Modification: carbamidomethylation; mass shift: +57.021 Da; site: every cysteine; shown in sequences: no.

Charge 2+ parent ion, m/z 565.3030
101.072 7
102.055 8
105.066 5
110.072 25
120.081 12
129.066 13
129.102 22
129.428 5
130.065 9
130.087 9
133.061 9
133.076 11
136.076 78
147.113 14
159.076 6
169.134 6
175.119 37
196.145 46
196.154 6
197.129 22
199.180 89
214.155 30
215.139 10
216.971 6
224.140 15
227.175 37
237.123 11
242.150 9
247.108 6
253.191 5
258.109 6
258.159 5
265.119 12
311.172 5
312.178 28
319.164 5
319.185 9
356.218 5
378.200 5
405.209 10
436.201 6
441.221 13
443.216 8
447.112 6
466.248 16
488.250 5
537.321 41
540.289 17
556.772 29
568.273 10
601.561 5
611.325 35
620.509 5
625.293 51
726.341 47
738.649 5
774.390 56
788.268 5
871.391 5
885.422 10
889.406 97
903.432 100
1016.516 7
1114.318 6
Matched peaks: 102.055 immonium E, 110.072 immonium H, 136.076 immonium Y, 175.119 y1, 199.180 a2, 227.175 b2, 312.178 y2, 356.218 b3, 441.221 y3, 443.216 y7-H2O^2, 540.289 y4, 611.325 y5, 774.390 y6, 885.422 y7-H2O, 903.432 y7, 1016.516 y8
Putative peptide: LIEYAVEHR
Assignment confidence: 99%
Mods: none; Elemental formula: C51H80N14O15; Precursor mass error: -1.2 ppm; Explained intensity: 44%; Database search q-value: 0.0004; Taxon: Mycobacterium tuberculosis; Observed mass: 1128.591 Da; Residues whose order the peaks leave open: none
Likely interfering peptide: QIYTGYTER [z=2] - 242.150 b2, 405.209 y3, 568.273 y4, 625.293 y5, 726.341 b6, 889.406 y7

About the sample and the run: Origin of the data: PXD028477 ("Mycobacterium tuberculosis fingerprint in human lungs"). The study's record names Homo sapiens and Mycobacterium tuberculosis H37Rv. Sample details: material: exhaled breath condensate; extract: total protein, trypsin digest. Enzymatic digestion was performed using trypsin. Which instrument? Q Exactive HF-X.